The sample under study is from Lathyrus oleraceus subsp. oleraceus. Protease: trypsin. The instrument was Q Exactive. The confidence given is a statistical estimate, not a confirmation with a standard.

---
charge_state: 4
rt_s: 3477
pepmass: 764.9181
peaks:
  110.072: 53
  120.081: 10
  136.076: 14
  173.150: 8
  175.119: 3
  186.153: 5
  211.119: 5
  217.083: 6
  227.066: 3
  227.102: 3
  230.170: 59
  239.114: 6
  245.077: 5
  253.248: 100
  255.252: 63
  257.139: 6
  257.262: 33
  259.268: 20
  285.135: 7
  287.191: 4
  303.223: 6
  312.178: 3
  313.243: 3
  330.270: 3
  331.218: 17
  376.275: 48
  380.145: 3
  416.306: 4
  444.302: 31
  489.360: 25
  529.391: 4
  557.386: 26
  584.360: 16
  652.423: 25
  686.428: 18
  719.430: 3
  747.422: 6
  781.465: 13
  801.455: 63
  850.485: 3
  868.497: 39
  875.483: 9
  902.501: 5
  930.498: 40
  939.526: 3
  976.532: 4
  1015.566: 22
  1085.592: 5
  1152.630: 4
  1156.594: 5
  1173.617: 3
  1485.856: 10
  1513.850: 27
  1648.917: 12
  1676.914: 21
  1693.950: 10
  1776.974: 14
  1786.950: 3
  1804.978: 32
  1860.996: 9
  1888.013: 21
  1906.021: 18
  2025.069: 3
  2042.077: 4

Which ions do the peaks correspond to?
{"376.275": "y1 +K[+229.1629]", "489.360": "y2 +I", "652.423": "y3 +Y", "1015.566": "y12^2+", "331.218": "b1 +[+229.1629]-T", "444.302": "b2 +L", "557.386": "b3 +I", "686.428": "b4 +E", "801.455": "b5 +D", "930.498": "b6 +E", "1156.594": "b8 +PE", "1513.850": "b9 +K[+229.1629]", "1676.914": "b10 +Y", "1804.978": "b11 +Q", "1906.021": "b12 +T", "850.485": "y5-NH3", "1786.950": "b11-H2O", "1888.013": "b12-H2O", "2025.069": "b13-H2O", "303.223": "a1", "416.306": "a2", "529.391": "a3", "902.501": "a6", "1485.856": "a9", "1648.917": "a10", "1776.974": "a11", "211.119": "TH-CO internal", "217.083": "ED-CO internal", "227.066": "ED-H2O internal", "227.102": "EP internal", "239.114": "TH internal", "245.077": "ED internal", "257.139": "HF-CO internal", "285.135": "HF internal", "584.360": "PEK[+229.1629] internal", "747.422": "PEK[+229.1629]Y internal", "875.483": "PEK[+229.1629]YQ internal", "976.532": "PEK[+229.1629]YQT internal", "110.072": "Imm-H", "120.081": "Imm-F", "136.076": "Imm-Y", "230.170": "intact tag"}

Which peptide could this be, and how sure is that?
* [+229.1629]-TLIEDEPEK[+229.1629]YQTHFSQYIK[+229.1629] - 99%